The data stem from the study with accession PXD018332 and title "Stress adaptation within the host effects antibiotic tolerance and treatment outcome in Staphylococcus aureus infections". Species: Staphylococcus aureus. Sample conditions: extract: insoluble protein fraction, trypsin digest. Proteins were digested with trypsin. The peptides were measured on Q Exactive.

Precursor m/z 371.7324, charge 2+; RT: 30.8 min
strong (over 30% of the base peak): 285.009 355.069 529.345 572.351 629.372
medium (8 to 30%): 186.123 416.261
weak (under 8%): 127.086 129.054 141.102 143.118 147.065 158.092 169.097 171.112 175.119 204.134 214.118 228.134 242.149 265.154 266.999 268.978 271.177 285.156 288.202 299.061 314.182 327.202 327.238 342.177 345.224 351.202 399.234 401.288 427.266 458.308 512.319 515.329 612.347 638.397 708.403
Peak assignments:
y1: 175.119
y2: 288.202
y3: 401.288
y4: 458.308
y5: 515.329
y6: 572.351
y7: 629.372
b2: 171.112
b3: 228.134
b4: 285.156
b5: 342.177
y1-17: 158.092
y2-17: 271.177
y7-17: 612.347
a2: 143.118
a5: 314.182
Candidate sequences:
1) LGGGGLIR (confidence 99%)
Calculated monoisotopic mass: 741.4497 Da
Precursor error: +0.7 ppm
Neutral mass: 741.450 Da